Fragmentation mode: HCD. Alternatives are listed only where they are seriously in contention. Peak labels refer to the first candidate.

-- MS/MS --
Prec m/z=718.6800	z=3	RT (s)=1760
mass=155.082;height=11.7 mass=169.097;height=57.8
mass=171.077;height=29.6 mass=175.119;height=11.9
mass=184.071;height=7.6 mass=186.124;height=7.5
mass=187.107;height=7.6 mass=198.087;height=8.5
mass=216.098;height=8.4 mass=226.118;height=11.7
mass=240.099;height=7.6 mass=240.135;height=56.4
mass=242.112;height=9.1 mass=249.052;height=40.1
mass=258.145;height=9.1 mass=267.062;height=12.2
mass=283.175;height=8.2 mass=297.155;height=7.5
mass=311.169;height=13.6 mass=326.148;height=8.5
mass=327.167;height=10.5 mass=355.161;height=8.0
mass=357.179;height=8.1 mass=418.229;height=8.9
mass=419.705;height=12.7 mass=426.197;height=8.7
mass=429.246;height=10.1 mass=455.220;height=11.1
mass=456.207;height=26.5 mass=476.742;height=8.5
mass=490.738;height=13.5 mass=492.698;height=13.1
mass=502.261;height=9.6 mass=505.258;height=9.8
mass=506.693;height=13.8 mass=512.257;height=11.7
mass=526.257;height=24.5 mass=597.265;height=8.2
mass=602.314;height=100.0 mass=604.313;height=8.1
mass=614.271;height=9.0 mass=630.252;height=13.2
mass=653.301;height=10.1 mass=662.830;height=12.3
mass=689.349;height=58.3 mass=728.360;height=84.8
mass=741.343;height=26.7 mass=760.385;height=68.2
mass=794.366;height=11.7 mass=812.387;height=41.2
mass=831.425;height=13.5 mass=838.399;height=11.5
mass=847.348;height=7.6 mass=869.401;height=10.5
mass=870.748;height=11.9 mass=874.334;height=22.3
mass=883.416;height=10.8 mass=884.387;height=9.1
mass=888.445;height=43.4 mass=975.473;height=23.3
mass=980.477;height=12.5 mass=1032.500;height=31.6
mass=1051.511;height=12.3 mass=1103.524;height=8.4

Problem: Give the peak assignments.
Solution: 418.229 [y4], 505.258 [y5], 602.314 [y6], 689.349 [y7], 760.385 [y8], 831.425 [y9], 888.445 [y10], 975.473 [y11], 1032.500 [y12], 1103.524 [y13], 169.097 [b2], 240.135 [b3], 311.169 [b4], 426.197 [b5], 812.387 [b8], 455.220 [b9^2+], 980.477 [b10], 490.738 [b10^2+], 1051.511 [b11], 526.257 [b11^2+], 258.145 [y2-18], 662.830 [y16-18^2+], 794.366 [b8-18], 653.301 [b15-18^2+], 283.175 [a4], 198.087 [internal AGS-18], 216.098 [internal AGS], 327.167 [internal AASP], 355.161 [internal PAAD], 456.207 [internal PSAAE]

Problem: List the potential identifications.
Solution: APAADKEEPAAAGSGAASPSAAEK (99%)

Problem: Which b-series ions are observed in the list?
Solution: b2, b3, b4, b5, b8, b9, b10 and b11.

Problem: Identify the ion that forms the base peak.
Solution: Ion y6 is the peak at m/z 602.314: the last 6 residues (PSAAEK), charge 1+.

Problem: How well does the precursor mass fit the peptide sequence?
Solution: We calculate m/z 718.6818, so the error is -2.5 ppm.

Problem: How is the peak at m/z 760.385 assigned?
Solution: What appears at m/z 760.385 is y8, namely the last 8 residues (ASPSAAEK), charge 1+.